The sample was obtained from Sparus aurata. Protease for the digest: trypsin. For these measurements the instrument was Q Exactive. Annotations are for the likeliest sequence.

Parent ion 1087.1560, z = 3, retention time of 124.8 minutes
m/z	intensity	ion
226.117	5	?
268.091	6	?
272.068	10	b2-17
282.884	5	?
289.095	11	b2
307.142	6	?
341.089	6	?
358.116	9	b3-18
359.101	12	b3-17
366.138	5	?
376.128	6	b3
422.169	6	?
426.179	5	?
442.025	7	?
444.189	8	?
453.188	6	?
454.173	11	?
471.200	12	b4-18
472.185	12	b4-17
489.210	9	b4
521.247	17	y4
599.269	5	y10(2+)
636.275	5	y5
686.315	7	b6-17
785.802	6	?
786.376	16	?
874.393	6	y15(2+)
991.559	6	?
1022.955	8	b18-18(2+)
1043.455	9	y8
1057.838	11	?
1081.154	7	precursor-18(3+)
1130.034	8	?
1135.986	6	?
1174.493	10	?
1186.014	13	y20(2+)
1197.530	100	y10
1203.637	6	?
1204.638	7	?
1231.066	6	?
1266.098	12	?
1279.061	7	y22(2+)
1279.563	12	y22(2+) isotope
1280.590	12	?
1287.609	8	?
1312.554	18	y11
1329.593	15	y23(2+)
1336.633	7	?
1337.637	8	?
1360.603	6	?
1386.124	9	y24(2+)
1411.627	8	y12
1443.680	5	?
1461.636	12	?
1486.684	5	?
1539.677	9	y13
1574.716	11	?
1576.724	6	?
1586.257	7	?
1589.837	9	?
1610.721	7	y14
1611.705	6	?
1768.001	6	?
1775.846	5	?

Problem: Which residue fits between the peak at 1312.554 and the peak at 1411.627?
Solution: The distance between the peaks is 99.073, which fits the residue mass of valine (V), 99.068.

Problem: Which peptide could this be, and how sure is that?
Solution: QC(cam)SIITSVTFQSC(cam)HAQVDPGPYFDSC(cam)VR
Match confidence: 99%

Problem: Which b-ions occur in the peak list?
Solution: b2, b3 and b4.

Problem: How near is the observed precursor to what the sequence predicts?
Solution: The calculated m/z is 1087.1584, so the error is -2.2 ppm.